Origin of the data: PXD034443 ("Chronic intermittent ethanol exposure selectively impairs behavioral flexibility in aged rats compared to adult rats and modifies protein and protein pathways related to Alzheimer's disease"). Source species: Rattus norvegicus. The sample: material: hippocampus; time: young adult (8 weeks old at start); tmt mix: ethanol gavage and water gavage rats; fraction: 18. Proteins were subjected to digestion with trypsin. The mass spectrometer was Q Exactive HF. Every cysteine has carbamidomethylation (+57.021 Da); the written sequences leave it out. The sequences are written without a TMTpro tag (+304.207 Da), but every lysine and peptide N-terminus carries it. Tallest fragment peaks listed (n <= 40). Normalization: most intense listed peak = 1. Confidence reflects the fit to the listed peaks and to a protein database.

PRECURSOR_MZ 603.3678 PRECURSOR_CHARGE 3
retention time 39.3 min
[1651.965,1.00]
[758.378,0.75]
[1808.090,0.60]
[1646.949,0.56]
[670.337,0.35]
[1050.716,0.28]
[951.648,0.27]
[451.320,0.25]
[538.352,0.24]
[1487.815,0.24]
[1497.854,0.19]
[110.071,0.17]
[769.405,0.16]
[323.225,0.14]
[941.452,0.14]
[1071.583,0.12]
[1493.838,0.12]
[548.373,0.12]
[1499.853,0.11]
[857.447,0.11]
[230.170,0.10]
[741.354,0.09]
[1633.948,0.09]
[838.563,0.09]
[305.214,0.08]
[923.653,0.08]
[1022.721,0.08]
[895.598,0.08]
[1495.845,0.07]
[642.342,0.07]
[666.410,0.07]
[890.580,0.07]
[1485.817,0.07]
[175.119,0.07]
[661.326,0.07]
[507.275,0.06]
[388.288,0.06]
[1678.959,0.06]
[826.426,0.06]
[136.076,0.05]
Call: KTLVPGPTGSSR - very high, 99%
PTMs: only the fixed ones; Calculated mass: 1807.0813 Da; Share of listed intensity explained: 36%; Backbone bonds with an ion: 6 of 11; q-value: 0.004; From protein: Peptidyl-prolyl cis-trans isomerase FKBP8 (Fkbp8, Q3B7U9); Taxon: Rattus norvegicus; Observed mass: 1807.082 Da
Peak labels: [(758.378, "y8"), (1808.090, "precursor"), (1050.716, "b4"), (951.648, "b3"), (1071.583, "y11"), (857.447, "y9"), (741.354, "y8-17"), (838.563, "b2"), (305.214, "tag ion"), (923.653, "a3"), (1022.721, "a4"), (175.119, "y1"), (661.326, "y7")]